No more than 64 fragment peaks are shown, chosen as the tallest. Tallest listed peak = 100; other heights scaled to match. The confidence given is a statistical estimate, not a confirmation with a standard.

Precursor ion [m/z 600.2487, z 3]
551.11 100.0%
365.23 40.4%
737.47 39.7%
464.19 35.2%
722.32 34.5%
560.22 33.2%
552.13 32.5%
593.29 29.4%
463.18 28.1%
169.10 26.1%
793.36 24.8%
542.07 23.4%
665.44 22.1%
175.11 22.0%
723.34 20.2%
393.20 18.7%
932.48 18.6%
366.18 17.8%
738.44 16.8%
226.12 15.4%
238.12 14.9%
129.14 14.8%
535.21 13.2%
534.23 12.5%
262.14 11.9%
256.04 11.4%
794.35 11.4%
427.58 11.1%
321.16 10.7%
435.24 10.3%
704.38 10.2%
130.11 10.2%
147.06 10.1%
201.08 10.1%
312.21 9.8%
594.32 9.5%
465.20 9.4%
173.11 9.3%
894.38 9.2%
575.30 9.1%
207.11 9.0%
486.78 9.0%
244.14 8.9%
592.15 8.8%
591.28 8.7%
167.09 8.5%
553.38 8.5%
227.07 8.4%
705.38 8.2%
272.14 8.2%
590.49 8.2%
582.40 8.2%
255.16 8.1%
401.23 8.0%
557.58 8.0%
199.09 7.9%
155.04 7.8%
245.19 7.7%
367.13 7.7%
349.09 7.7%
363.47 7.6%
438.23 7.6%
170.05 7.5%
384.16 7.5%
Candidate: ENAS[Phospho]PAPGTTAEEAMSR
Confidence in the match: highly likely
Chemical formula: C68H112N21O32PS
Calculated monoisotopic mass: 1797.7241 Da
Precursor error: +0.1 ppm
Intensity explained: 27%
Protein: Large proline-rich protein BAG6 (Bag6, Q9Z1R2)
Observed mass: 1797.724 Da
Order not fixed by the main ion series: E1-N2, A3-T9
Matched peaks:
  175.11 y1
  262.14 y2
  393.20 y3
  464.19 y4
  593.29 y5
  722.32 y6
  793.36 y7
  894.38 y8
  244.14 b2
  226.12 b2-H2O
  384.16 b4-H3PO4
  575.30 y11++ or y5-H2O
  465.20 y4 isotope
  594.32 y5 isotope
  723.34 y6 isotope
  794.35 y7 isotope

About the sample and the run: Sample organism: Mus musculus. MS instrument: Orbitrap Fusion Lumos. Fragment masses are of low resolution, good to about 0.5 m/z.